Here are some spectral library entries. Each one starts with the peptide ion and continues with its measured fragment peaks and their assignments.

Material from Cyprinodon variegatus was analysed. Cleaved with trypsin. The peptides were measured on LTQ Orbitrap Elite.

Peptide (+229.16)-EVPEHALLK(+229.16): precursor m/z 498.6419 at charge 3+
110.071 [100] (H immonium); 112.087 [1]; 120.081 [2]; 136.076 [3]; 158.093 [2]
166.061 [1]; 173.150 [2]; 175.119 [5]; 181.109 [4] (internal HA-CO); 186.153 [2]
209.103 [6] (internal HA); 230.170 [29] (whole tag); 245.124 [2]; 248.181 [2]; 249.099 [1] (internal EH-H2O)
251.248 [31]; 253.242 [27]; 255.248 [44]; 255.261 [24]; 257.255 [15]
257.268 [13]; 261.268 [11]; 262.151 [21]; 267.109 [2] (internal EH); 278.171 [2]
313.259 [4]; 315.259 [3]; 331.218 [6] (a1); 343.254 [4]; 359.213 [30] (b1)
364.162 [3] (internal PEH); 376.276 [32] (y1); 386.260 [1]; 397.726 [2]; 402.215 [2] (b5-H2O++)
429.089 [2]; 430.286 [11] (a2); 432.743 [2]; 433.297 [1]; 444.571 [2]
445.769 [6]; 457.278 [2]; 458.281 [58] (b2); 489.360 [34] (y2); 506.316 [5]
555.335 [9] (b3); 602.444 [27] (y3); 619.400 [1]; 656.382 [33] (a4); 673.481 [24] (y4)
683.372 [3]; 684.376 [88] (b4); 734.430 [7]; 775.431 [6]; 777.447 [3]
793.435 [9] (a5); 810.537 [2] (y5); 821.434 [43] (b5); 838.446 [3]; 840.453 [5]
892.472 [7] (b6); 995.574 [6]; 1139.078 [1]; 1451.312 [1]
Confidence: very high, 99%

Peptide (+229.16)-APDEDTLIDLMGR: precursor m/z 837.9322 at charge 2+
172.108 [11]; 175.119 [26] (y1); 183.308 [8]; 186.153 [16]; 208.092 [8]
215.114 [14] (y2-NH3); 230.170 [100] (whole tag); 251.248 [57]; 255.248 [54]; 255.261 [50]
257.256 [25]; 257.268 [19]; 261.269 [18]; 273.212 [42] (a1); 301.207 [34] (b1)
312.157 [10]; 336.333 [10]; 359.861 [8]; 363.566 [8]; 391.193 [8]
429.089 [66]; 439.321 [12]; 443.250 [8] (internal DTLI); 457.157 [19] (internal PDED); 465.440 [9]
476.264 [68] (y4); 478.837 [10]; 507.548 [13]; 513.287 [14] (b3); 613.187 [9]
615.347 [9]; 616.623 [9]; 701.272 [10]; 757.355 [16] (b5); 780.093 [16]
789.022 [11]; 791.732 [10]; 818.111 [10]; 832.525 [11]; 858.404 [19] (b6)
859.882 [12]; 870.502 [16]; 887.028 [10]; 897.142 [11]; 918.504 [23] (y8)
928.851 [11]; 958.538 [13]; 964.448 [11]; 986.518 [14]; 1017.688 [13]
1025.313 [12]; 1083.184 [11]; 1132.293 [15]; 1198.841 [13]; 1228.199 [12]
1308.063 [14]; 1374.640 [24]; 1483.074 [14]; 1519.757 [14]; 1520.746 [44]
1546.680 [13]; 1605.211 [14]; 1622.492 [15]; 1639.940 [14]
Confidence: very high, 99%

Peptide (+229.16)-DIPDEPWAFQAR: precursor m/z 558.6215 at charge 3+
102.055 [27] (E immonium); 114.218 [10]; 120.081 [32] (F immonium); 155.828 [10]; 159.092 [15] (W immonium)
175.119 [40] (y1); 213.087 [17] (internal PD); 213.508 [13]; 213.707 [11]; 230.171 [23] (whole tag)
251.248 [19]; 253.242 [23]; 255.249 [35]; 255.262 [14]; 256.145 [28]
273.213 [10]; 276.135 [11] (internal FQ); 292.155 [13]; 345.198 [82] (b1); 355.178 [14] (internal PWA)
357.191 [11] (y3-NH3); 379.949 [11]; 405.763 [12]; 424.027 [10]; 429.089 [62]
430.287 [26] (a2); 430.552 [11]; 453.159 [10]; 458.281 [87] (b2); 472.166 [11]
519.290 [11]; 521.285 [27] (y4); 562.949 [12]; 592.322 [76] (y5); 595.803 [12]
600.000 [13]; 627.636 [12]; 670.062 [16]; 670.361 [100] (b4); 771.410 [13] (a5)
778.400 [41] (y6); 799.401 [58] (b5); 799.769 [14]; 809.480 [14]; 829.766 [13]
862.945 [13]; 875.448 [30] (y7); 911.099 [13]; 952.990 [17]; 1000.799 [15]
1051.321 [15]; 1147.419 [16]; 1266.810 [15]; 1320.770 [17]; 1358.057 [20]
1368.218 [16]; 1380.284 [23]; 1381.857 [17]; 1386.915 [21]; 1450.272 [17]
1538.877 [20]; 1558.388 [20]; 1569.628 [17]; 1623.758 [20]
Confidence: very high, 99%

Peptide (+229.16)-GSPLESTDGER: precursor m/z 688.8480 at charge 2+
102.055 [4] (E immonium); 112.087 [3] (R-NH3 immonium); 116.071 [3]; 173.150 [4]; 175.119 [26] (y1)
183.150 [5]; 186.153 [9]; 187.072 [5]; 188.161 [3]; 199.072 [3]
211.145 [4]; 222.144 [3]; 227.103 [4]; 230.170 [40] (whole tag); 236.143 [4]
251.248 [46]; 253.242 [60]; 255.249 [100]; 255.261 [39]; 257.255 [36]
257.268 [25]; 259.198 [4] (a1); 259.262 [18]; 259.275 [19]; 269.126 [3]
287.135 [3] (y2-NH3); 287.191 [9] (b1); 312.682 [3]; 315.178 [6]; 326.147 [5]
340.188 [6] (internal PLE); 344.158 [4] (y3-NH3); 344.214 [5]; 346.229 [11] (a2); 361.183 [49] (y3)
362.127 [3]; 374.224 [17] (b2); 376.277 [4]; 429.089 [19]; 430.252 [4]
556.367 [6] (a4); 559.293 [6]; 584.361 [15] (b4); 664.292 [10] (y6); 713.404 [14] (b5)
782.425 [3] (b6-H2O); 794.848 [3]; 795.262 [3]; 800.434 [4] (b6); 830.412 [3]
861.004 [3]; 865.095 [3]; 896.725 [3]; 1016.505 [7] (b8); 1069.387 [3]
1095.163 [3]; 1139.388 [4]; 1164.421 [3]; 1205.541 [5]; 1218.568 [4]
1219.566 [19]; 1221.563 [33]; 1269.874 [4]; 1376.685 [32] (precursor)
Confidence: very high, 99%